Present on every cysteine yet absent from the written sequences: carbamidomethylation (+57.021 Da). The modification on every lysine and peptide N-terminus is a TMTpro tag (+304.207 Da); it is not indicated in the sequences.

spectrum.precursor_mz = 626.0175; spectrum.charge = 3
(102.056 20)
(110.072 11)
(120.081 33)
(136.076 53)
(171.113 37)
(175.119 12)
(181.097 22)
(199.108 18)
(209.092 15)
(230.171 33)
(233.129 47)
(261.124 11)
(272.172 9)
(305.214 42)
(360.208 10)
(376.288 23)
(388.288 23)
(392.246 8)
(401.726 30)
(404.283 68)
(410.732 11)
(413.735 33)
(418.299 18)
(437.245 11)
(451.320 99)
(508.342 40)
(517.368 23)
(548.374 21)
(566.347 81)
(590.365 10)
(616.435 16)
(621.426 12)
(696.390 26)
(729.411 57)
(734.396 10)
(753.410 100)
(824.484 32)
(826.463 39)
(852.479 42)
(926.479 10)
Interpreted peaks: {"y1 +K": 451.320, "y2 +D": 566.347, "y3 +Y": 729.411, "y4 +P": 826.463, "y4^2+": 413.735, "b1 +V": 404.283, "b3 +YE": 696.390, "b4 +G": 753.410, "b5 +V": 852.479, "a1": 376.288, "a5": 824.484, "internal PT-28": 171.113, "internal PT-18": 181.097, "internal PT": 199.108, "internal PY-28": 233.129, "internal PY": 261.124, "imm(E)": 102.056, "imm(Y)": 136.076, "cleaved tag": 305.214}
Candidates, best first:
1. VYEGVPTPYDK [almost certain, 99%]
Monoisotopic mass: 1875.0275 Da; Backbone bonds with an ion: 8 of 10

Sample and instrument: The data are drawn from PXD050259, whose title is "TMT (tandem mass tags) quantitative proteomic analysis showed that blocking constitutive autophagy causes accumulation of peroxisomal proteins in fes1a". The sample analysed here came from Arabidopsis thaliana. Nine-day-old seedlings were lysed in SDT buffer, digested with trypsin by FASP, and 100 µg peptides per sample were TMT-labelled. The pooled peptides were fractionated and analysed by LC-MS/MS on a Q Exactive HF. Cleavage enzyme: trypsin. The mass spectrometer used was Q Exactive HF, with HCD as the fragmentation method.